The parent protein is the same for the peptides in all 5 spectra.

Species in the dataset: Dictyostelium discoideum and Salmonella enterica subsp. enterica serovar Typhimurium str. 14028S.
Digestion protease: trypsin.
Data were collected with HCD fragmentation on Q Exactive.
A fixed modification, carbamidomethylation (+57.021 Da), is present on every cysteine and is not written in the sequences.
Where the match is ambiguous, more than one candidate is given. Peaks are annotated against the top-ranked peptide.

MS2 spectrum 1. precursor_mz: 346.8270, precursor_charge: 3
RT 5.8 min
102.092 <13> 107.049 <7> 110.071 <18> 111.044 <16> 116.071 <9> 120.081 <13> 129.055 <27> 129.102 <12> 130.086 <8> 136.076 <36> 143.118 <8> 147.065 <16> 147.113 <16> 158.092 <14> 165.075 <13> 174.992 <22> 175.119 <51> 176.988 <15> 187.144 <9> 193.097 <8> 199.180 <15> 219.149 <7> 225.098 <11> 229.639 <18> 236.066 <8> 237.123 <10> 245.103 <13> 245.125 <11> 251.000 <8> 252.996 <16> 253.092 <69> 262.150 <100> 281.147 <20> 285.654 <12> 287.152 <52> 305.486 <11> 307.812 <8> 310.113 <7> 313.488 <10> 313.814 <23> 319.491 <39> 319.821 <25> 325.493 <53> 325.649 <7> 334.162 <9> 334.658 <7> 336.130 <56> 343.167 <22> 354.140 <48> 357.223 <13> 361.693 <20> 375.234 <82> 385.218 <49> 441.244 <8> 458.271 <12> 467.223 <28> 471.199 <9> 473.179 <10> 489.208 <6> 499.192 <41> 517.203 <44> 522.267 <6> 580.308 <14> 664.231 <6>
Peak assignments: 175.119: y1 +R | 262.150: y2 +S | 375.234: y3 +L | 522.267: y4 +M(+15.99) | 343.167: y5^2+ +Y | 253.092: b2 +DH | 354.140: b3 +T | 517.203: b4 +Y | 664.231: b5 +M(+15.99) | 158.092: y1-NH3 | 245.125: y2-NH3 | 357.223: y3-H2O | 458.271: y4-CH4SO | 334.162: y5-H2O^2+ | 334.658: y5-NH3^2+ | 336.130: b3-H2O | 499.192: b4-H2O | 225.098: a2 | 489.208: a4 | 325.493: p-CH4SO^3+ | 110.071: H immonium | 136.076: Y immonium
Proposed peptides:
- DHTYM(+15.99)LSR	99%

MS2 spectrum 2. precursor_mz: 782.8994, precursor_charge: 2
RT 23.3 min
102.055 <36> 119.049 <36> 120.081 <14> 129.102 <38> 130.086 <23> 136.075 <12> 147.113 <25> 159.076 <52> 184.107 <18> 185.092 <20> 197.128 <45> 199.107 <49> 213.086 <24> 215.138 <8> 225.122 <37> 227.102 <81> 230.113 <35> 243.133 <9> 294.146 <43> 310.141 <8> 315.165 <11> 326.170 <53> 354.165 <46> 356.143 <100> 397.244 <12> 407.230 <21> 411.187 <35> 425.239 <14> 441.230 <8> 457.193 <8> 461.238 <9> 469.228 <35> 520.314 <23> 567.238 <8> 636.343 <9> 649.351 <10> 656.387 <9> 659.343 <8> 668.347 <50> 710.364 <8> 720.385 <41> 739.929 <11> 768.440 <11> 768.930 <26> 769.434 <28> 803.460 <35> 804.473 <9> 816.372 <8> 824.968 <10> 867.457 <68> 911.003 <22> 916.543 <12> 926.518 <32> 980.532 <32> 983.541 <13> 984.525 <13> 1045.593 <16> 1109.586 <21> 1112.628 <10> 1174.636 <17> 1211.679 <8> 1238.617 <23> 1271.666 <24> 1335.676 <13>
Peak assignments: 147.113: y1 +K | 294.146: y2 +M(+15.99) | 407.230: y3 +L | 520.314: y4 +L | 649.351: y5 +E | 720.385: y6 +A | 867.457: y7 +F | 980.532: y8 +I | 1109.586: y9 +E | 1238.617: y10 +E | 1335.676: y11 +P | 668.347: y11^2+ | 230.113: b3 +GAT | 1271.666: b12 | 129.102: y1-H2O | 130.086: y1-NH3 | 803.460: y7-CH4SO | 916.543: y8-CH4SO | 1045.593: y9-CH4SO | 1174.636: y10-CH4SO | 636.343: y11-CH4SO^2+ | 659.343: y11-H2O^2+ | 710.364: y12-NH3^2+ | 567.238: b6-H2O | 356.143: internal PEE | 457.193: internal TPEE | 461.238: internal EIFA | 469.228: internal PEEI | 102.055: E immonium | 120.081: F immonium
Proposed peptides:
- GATPEEIFAELLM(+15.99)K	99%

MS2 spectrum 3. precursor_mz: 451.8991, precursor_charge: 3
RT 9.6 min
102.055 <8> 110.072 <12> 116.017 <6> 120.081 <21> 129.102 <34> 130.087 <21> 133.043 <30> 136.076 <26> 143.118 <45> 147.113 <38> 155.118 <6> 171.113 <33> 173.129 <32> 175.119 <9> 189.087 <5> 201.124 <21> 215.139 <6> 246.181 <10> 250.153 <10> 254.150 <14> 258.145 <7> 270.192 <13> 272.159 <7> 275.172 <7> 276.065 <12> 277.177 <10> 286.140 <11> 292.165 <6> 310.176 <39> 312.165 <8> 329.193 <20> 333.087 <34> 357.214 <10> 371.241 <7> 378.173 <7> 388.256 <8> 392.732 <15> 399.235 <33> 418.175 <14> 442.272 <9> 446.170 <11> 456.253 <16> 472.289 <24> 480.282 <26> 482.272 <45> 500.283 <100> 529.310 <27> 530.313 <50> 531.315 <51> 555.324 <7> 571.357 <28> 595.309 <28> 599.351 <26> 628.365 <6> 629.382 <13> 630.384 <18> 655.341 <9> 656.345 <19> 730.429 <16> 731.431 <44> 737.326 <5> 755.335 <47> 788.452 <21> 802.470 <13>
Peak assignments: 147.113: y1 +K | 310.176: y2 +Y | 480.282: y4 +GL | 595.309: y5 +D | 755.335: y6 +C | 378.173: y6^2+ | 270.192: b2 +RL | 399.235: b3 +E | 500.283: b4 +T | 599.351: b5 +V | 129.102: y1-H2O | 130.087: y1-NH3 | 292.165: y2-H2O | 737.326: y6-H2O | 482.272: b4-H2O | 371.241: a3 | 472.289: a4 | 571.357: a5 | 286.140: internal DGL | 333.087: internal CDG | 446.170: internal CDGL | 102.055: E immonium | 133.043: C(cam) immonium | 136.076: Y immonium
Proposed peptides:
- RLETVCDGLYK	99%

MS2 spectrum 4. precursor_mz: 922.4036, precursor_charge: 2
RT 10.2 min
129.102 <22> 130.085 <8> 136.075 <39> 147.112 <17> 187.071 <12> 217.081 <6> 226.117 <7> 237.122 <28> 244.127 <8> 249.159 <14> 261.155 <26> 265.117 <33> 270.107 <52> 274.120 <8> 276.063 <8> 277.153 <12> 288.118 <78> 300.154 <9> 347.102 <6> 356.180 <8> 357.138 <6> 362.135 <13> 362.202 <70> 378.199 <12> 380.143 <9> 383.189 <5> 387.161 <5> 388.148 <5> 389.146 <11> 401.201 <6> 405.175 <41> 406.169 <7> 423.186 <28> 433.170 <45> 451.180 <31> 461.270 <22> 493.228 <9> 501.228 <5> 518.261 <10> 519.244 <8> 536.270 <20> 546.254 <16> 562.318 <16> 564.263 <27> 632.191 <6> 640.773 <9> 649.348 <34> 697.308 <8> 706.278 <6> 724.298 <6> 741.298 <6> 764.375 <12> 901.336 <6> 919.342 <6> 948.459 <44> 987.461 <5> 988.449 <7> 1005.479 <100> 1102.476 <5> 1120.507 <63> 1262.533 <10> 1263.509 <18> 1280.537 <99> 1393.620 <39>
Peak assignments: 147.112: y1 +K | 261.155: y2 +N | 362.202: y3 +T | 461.270: y4 +V | 562.318: y5 +T | 649.348: y6 +S | 764.375: y7 +D | 948.459: y9 +PS | 1005.479: y10 +G | 1120.507: y11 +D | 1280.537: y12 +C | 640.773: y12^2+ | 1393.620: y13 +L | 697.308: y13^2+ | 187.071: b2 +AD | 288.118: b3 +T | 451.180: b4 +Y | 564.263: b5 +L | 724.298: b6 +C | 129.102: y1-H2O | 130.085: y1-NH3 | 244.127: y2-NH3 | 987.461: y10-H2O | 988.449: y10-NH3 | 1262.533: y12-H2O | 1263.509: y12-NH3 | 270.107: b3-H2O | 433.170: b4-H2O | 546.254: b5-H2O | 706.278: b6-H2O | 423.186: a4 | 536.270: a5 | 217.081: internal DT | 237.122: internal TY-CO | 249.159: internal YL-CO | 265.117: internal TY | 274.120: internal LC | 276.063: internal CD | 277.153: internal YL | 357.138: internal DGPS | 362.135: internal DTY-H2O | 378.199: internal TYL | 380.143: internal DTY | 389.146: internal LCD | 493.228: internal DTYL | 136.075: Y immonium
Proposed peptides:
- ADTYLCDGPSDSTVTNK	99%

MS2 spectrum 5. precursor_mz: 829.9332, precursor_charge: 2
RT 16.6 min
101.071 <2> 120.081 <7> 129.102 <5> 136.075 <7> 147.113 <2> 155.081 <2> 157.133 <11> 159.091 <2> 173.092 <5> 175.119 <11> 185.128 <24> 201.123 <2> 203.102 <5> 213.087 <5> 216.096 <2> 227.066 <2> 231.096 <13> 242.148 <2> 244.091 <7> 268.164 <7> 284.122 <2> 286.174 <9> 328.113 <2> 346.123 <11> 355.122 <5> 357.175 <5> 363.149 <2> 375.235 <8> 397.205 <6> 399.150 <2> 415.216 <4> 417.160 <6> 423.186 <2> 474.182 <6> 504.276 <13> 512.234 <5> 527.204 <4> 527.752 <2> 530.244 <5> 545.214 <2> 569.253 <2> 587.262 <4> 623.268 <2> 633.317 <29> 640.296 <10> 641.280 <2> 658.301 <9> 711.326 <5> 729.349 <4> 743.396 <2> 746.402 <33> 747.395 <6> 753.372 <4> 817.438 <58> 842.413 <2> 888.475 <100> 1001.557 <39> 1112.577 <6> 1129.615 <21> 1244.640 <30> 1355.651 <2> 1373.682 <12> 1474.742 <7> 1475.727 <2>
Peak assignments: 175.119: y1 +R | 375.235: y3 +TV | 504.276: y4 +E | 633.317: y5 +E | 746.402: y6 +I | 817.438: y7 +A | 888.475: y8 +A | 1001.557: y9 +L | 1129.615: y10 +Q | 1244.640: y11 +D | 1373.682: y12 +E | 1474.742: y13 +T | 185.128: b2 +IA | 286.174: b3 +T | 415.216: b4 +E | 530.244: b5 +D | 658.301: b6 +Q | 842.413: b8 +LA | 729.349: y13-NH3^2+ | 268.164: b3-H2O | 397.205: b4-H2O | 512.234: b5-H2O | 640.296: b6-H2O | 641.280: b6-NH3 | 753.372: b7-H2O | 157.133: a2 | 155.081: internal AT-H2O | 173.092: internal AT | 201.123: internal TV | 203.102: internal TE-CO | 213.087: internal TE-H2O | 216.096: internal DQ-CO | 231.096: internal TE | 242.148: internal QL | 244.091: internal DQ | 328.113: internal TED-H2O | 346.123: internal TED | 357.175: internal DQL | 417.160: internal ATED | 474.182: internal TEDQ | 101.071: Q immonium
Proposed peptides:
- IATEDQLAAIEETVR	99%

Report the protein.
Pyruvate dehydrogenase E1 component subunit alpha, mitochondrial (pdhA, Q54C70, Dictyostelium discoideum).

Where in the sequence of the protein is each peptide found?
ADTYLCDGPSDSTVTNK (33-49), RLETVCDGLYK (64-74), DHTYMLSR (111-118), GATPEEIFAELLMK (119-132), IATEDQLAAIEETVR (320-334).

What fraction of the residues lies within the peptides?
65 of 377 residues, which is 17%.